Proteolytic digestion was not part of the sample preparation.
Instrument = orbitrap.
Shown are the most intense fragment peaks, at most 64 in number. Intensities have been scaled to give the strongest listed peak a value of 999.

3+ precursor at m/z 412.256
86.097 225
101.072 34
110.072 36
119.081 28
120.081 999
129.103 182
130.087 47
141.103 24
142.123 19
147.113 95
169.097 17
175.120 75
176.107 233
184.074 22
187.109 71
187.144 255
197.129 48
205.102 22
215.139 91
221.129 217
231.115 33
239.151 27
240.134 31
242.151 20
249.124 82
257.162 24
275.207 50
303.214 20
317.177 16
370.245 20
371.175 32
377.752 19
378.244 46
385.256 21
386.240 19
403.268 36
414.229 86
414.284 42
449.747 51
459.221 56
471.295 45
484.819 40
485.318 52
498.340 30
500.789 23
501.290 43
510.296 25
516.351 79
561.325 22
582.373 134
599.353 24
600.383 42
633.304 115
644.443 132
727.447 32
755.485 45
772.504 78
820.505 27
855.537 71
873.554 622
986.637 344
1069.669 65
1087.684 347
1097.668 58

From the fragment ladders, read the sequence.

For the precursor at m/z 412.256 in charge state 3+, the neutral mass is 1233.746 Da.

y ladder from the C-terminus, baseline water + proton = 19.018:
y1 147.113: +128.095 = K
y2 275.207: +128.094 = K
y3 403.268: +128.061 = Q
y4 516.351: +113.083 = L/I
y5 644.443: +128.092 = K
y6 772.504: +128.061 = Q
y7 873.554: +101.050 = T
y8 986.637: +113.083 = L/I
y9 1087.684: +101.047 = T
From the final y ion to the full peptide (MH+): 147.07 = F

Peptide match FTITQKIQKK; calc. mass 1233.745 Da. The mass differences alone cannot distinguish L from I.

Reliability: 99%
Fragment ions: 86.097: imm. L/I | 101.072: imm. Q | 120.081: imm. F | 129.103: y1-H2O | 130.087: y1-NH3 | 147.113: y1 | 187.144: internal-TI-CO | 197.129: internal-TI-H2O | 215.139: internal-TI | 221.129: a2 | 231.115: b2-H2O | 242.151: internal-IQ | 249.124: b2 | 257.162: internal-QK | 275.207: y2 | 370.245: internal-QKI | 378.244: y6-NH3 2+ | 385.256: y3-H2O | 386.240: y3-NH3 | 403.268: y3 | 471.295: internal-ITQK | 484.819: y8-H2O 2+ | 498.340: y4-H2O | 516.351: y4 | 644.443: y5 | 755.485: y6-NH3 | 772.504: y6 | 855.537: y7-H2O | 873.554: y7 | 986.637: y8 | 1069.669: y9-H2O | 1087.684: y9